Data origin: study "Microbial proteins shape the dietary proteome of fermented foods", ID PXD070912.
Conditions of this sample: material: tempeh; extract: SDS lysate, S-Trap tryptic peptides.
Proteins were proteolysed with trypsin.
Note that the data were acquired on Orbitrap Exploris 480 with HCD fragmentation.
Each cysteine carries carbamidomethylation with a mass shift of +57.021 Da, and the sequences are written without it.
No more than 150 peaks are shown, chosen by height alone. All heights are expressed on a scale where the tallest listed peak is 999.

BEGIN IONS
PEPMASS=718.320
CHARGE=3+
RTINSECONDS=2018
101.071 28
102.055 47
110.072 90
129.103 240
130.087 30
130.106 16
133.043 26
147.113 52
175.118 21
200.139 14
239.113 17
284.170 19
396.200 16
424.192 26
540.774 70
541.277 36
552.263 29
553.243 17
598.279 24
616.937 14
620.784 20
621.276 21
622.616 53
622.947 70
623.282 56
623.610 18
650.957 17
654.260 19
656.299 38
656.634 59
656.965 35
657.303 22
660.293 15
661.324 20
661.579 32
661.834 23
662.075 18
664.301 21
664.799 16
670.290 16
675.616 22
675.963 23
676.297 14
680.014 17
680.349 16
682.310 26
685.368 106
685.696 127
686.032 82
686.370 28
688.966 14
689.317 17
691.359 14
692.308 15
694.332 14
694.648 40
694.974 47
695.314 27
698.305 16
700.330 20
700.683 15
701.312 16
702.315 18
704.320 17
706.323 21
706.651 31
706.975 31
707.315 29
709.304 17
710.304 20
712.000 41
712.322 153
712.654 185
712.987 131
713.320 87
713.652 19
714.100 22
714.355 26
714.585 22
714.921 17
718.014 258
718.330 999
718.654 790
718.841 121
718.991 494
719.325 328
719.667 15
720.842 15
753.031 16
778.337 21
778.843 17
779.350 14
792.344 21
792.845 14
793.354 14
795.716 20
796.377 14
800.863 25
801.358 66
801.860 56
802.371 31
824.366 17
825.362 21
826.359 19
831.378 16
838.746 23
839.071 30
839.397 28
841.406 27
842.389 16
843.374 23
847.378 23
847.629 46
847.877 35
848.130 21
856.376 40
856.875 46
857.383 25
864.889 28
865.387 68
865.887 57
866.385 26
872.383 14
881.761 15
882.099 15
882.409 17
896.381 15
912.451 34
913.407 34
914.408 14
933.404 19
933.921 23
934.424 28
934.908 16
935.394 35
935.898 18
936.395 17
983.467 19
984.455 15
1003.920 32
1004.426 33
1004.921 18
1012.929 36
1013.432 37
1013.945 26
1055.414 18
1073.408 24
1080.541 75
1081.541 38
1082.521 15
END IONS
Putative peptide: AN[Deamidated]THQCLSCPAASRPGCHK, 60% / ANTHQ[Deamidated]CLSCPAASRPGCHK, 40%
Neutral mass: 2151.938 Da
Peak assignments (first sequence): 129.103 [y1-H2O], 712.654 [p-H2O+++ M+1], 712.322 [p-H2O+++], 712.987 [p-H2O+++ M+2], 110.072 [imm H], 713.320 [p-H2O+++ M+3], 1080.541 [y10], 622.947 [y16+++ M+1], 540.774 [y10++], 656.634 [y17+++ M+1], 623.282 [y16+++ M+2], 622.616 [y16+++], 147.113 [y1], 856.875 [y15-NH3++ M+1], 856.376 [y15-NH3++], 656.299 [y17+++], 1081.541 [y10 M+1], 541.277 [y10++ M+1], 935.394 [b17++], 656.965 [y17+++ M+2], 912.451 [y8], 1004.426 [b18++ M+1], 1003.920 [b18++], 130.087 [y1-NH3], 101.071 [imm Q], 864.889 [y15++], 841.406 [y7], 133.043 [imm C(cam)], 857.383 [y15-NH3++ M+2], 800.863 [y14++], 598.279 [y5], 1073.408 [b9], 657.303 [y17+++ M+3], 664.301 [y12++], 792.344 [y14-NH3++], 778.337 [b14++], 620.784 [y11++], 933.404 [y16++], 983.467 [y9], 284.170 [y2], 1055.414 [b9-H2O], 935.898 [b17++ M+1], 623.610 [y16+++ M+3], 1004.921 [b18++ M+2], 553.243 [b5], 778.843 [b14++ M+1], 824.366 [y7-NH3], 936.395 [b17++ M+2], 130.106 [y1-H2O M+1], 664.799 [y12++ M+1], 720.842 [y13++], 792.845 [y14-NH3++ M+1], 793.354 [y14-NH3++ M+2], 779.350 [b14++ M+2]